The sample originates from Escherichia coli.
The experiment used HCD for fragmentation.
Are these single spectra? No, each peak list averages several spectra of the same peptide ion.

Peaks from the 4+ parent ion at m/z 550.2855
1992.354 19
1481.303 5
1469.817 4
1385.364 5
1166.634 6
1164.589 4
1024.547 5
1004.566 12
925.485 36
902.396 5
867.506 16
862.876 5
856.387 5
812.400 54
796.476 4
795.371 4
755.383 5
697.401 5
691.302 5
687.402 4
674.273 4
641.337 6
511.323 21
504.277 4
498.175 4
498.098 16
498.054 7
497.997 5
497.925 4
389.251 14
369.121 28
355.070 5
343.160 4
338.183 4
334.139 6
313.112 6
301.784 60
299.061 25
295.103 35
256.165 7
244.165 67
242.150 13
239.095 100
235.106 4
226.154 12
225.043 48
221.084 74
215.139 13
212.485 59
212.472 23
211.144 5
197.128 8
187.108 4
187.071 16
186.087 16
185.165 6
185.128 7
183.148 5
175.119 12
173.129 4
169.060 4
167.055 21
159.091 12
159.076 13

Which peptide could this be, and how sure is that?
ANYGGLDVEIAAVIGNHDTLR
Certainty: 99%

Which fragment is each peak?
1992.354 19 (?)
1481.303 5 (?)
1469.817 4 (?)
1385.364 5 (?)
1166.634 6 (y11)
1164.589 4 (?)
1024.547 5 (y9)
1004.566 12 (?)
925.485 36 (y8)
902.396 5 (b9-NH3)
867.506 16 (?)
862.876 5 (?)
856.387 5 (?)
812.400 54 (y7)
796.476 4 (?)
795.371 4 (y7-NH3)
755.383 5 (y6)
697.401 5 (?)
691.302 5 (b7)
687.402 4 (?)
674.273 4 (b7-NH3)
641.337 6 (y5)
511.323 21 (?)
504.277 4 (y4)
498.175 4 (?)
498.098 16 (?)
498.054 7 (?)
497.997 5 (?)
497.925 4 (?)
389.251 14 (y3)
369.121 28 (?)
355.070 5 (?)
343.160 4 (?)
338.183 4 (?)
334.139 6 (?)
313.112 6 (?)
301.784 60 (?)
299.061 25 (?)
295.103 35 (?)
256.165 7 (?)
244.165 67 (?)
242.150 13 (?)
239.095 100 (?)
235.106 4 (?)
226.154 12 (?)
225.043 48 (?)
221.084 74 (?)
215.139 13 (?)
212.485 59 (?)
212.472 23 (?)
211.144 5 (?)
197.128 8 (?)
187.108 4 (?)
187.071 16 (?)
186.087 16 (b2)
185.165 6 (?)
185.128 7 (?)
183.148 5 (?)
175.119 12 (y1)
173.129 4 (?)
169.060 4 (b2-NH3)
167.055 21 (?)
159.091 12 (?)
159.076 13 (?)

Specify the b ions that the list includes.
b2 and b7.

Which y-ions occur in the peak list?
y1, y3, y4, y5, y6, y7, y8, y9 and y11.